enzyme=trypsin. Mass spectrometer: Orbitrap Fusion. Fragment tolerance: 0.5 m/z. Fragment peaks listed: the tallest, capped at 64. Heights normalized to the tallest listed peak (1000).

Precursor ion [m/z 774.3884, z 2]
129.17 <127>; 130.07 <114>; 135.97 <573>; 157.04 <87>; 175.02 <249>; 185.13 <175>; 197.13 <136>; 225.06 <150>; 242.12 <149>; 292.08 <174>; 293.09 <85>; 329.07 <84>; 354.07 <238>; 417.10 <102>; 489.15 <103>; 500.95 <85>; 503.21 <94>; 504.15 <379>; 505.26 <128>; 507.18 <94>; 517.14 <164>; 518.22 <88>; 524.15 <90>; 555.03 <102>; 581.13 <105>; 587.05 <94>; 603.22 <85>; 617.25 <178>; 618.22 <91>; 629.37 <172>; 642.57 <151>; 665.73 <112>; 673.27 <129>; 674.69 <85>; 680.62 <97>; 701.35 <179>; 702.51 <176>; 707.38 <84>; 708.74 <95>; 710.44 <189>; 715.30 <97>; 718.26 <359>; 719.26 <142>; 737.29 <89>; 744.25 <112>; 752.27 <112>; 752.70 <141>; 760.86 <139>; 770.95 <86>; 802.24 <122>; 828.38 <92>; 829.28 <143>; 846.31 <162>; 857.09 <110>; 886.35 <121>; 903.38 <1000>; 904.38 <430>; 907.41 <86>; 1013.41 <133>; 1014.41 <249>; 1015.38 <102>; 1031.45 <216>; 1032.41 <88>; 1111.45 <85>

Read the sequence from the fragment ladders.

The precursor ion at m/z 774.3884 carries charge 2+, so its neutral mass is 1546.762 Da.

Series: y; read from: C-terminus; start: water plus a proton (19.018):
y1 175.02: +156.00 = R
y3 417.10: +242.08 = a gap that could be E + L/I, or K/Q + N
y4 504.15: +87.05 = S
y5 617.25: +113.10 = L/I
y6 718.26: +101.01 = T
y7 846.31: +128.05 = K/Q
y8 903.38: +57.07 = G
y9 1031.45: +128.07 = K/Q
Subtracting the last y ion from MH+: 516.32 = a gap, left open

b series, reading in from the N-terminus, initial value a proton (1.007):
b2 225.06: +224.05 = a gap that could be H + S
b3 354.07: +129.01 = E
b4 517.14: +163.07 = Y

These steps get as far as <gap 224.05>EY(K/Q)G(K/Q)TLS<gap 242.08>R, leaving the gaps open. L stands for leucine or isoleucine, which have the same mass.

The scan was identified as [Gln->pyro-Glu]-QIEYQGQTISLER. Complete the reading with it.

[Gln->pyro-Glu]-QI weighs 224.116, for the gap of 224.05.
LE weighs 242.127, for the gap of 242.08.
The whole peptide comes to 1546.763 Da, against 1546.762 measured.

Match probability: 99%
Assigned peaks:
m/z 175.02: y1+ +R
m/z 417.10: y3+ +LE
m/z 504.15: y4+ +S
m/z 617.25: y5+ +I
m/z 718.26: y6+ +T
m/z 846.31: y7+ +Q
m/z 903.38: y8+ +G
m/z 1031.45: y9+ +Q
m/z 225.06: b2+ +[Gln->pyro-Glu]-QI
m/z 354.07: b3+ +E
m/z 517.14: b4+ +Y
m/z 157.04: y1-H2O+
m/z 828.38: y7-H2O+
m/z 886.35: y8-NH3+
m/z 1013.41: y9-H2O+
m/z 1014.41: y9-NH3+
m/z 197.13: a2+
m/z 489.15: a4+
m/z 135.97: Imm-Y
m/z 505.26: y4+ iso1
m/z 618.22: y5+ iso1
m/z 719.26: y6+ iso1
m/z 904.38: y8+ iso1
m/z 1015.38: y9-NH3+ iso1
m/z 1032.41: y9+ iso1